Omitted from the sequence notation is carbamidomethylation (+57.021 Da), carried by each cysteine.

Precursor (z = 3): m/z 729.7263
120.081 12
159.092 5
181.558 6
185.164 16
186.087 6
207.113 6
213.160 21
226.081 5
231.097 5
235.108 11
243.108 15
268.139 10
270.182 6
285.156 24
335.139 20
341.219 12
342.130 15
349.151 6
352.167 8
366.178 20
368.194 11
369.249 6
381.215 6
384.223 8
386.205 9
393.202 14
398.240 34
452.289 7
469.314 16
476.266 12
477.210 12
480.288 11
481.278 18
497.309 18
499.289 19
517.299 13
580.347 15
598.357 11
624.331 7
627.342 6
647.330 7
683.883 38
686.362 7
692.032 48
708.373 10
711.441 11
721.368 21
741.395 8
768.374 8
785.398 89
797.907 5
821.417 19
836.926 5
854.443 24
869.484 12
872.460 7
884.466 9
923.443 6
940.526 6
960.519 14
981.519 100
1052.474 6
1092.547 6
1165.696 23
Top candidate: [-17.0265]-QRVIPEDGAAARAPEQVQRL
Chance of being right: 0.90
Could also be: n/a
Monoisotopic mass: 2186.1556 Da
Error: +0.7 ppm
Share of listed intensity explained: 16%
Backbone bonds with an ion: 8 of 19
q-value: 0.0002
Measured neutral mass: 2186.157 Da
Residues the ladder does not order: Q1-R2, V3-I4, P5-E6, G8-R12, E15-Q16, V17-L20
Peak annotations:
120.081 12 ?
159.092 5 ?
181.558 6 ?
185.164 16 ?
186.087 6 ?
207.113 6 ?
213.160 21 ?
226.081 5 ?
231.097 5 ?
235.108 11 ?
243.108 15 ?
268.139 10 b2
270.182 6 ?
285.156 24 ?
335.139 20 ?
341.219 12 ?
342.130 15 ?
349.151 6 ?
352.167 8 ?
366.178 20 ?
368.194 11 ?
369.249 6 ?
381.215 6 ?
384.223 8 ?
386.205 9 ?
393.202 14 ?
398.240 34 ?
452.289 7 ?
469.314 16 ?
476.266 12 ?
477.210 12 ?
480.288 11 ?
481.278 18 ?
497.309 18 ?
499.289 19 ?
517.299 13 ?
580.347 15 ?
598.357 11 ?
624.331 7 b12++
627.342 6 ?
647.330 7 ?
683.883 38 y13++
686.362 7 ?
692.032 48 ?
708.373 10 b14++
711.441 11 ?
721.368 21 ?
741.395 8 y14++
768.374 8 ?
785.398 89 ?
797.907 5 ?
821.417 19 b7
836.926 5 b16++
854.443 24 y16++
869.484 12 y7
872.460 7 ?
884.466 9 ?
923.443 6 ?
940.526 6 y8
960.519 14 y18++
981.519 100 ?
1052.474 6 ?
1092.547 6 ?
1165.696 23 ?

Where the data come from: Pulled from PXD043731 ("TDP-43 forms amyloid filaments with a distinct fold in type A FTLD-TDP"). Source species: Homo sapiens. Peptides were produced with chymotrypsin as the protease. How were the spectra acquired? On Orbitrap Eclipse, using HCD.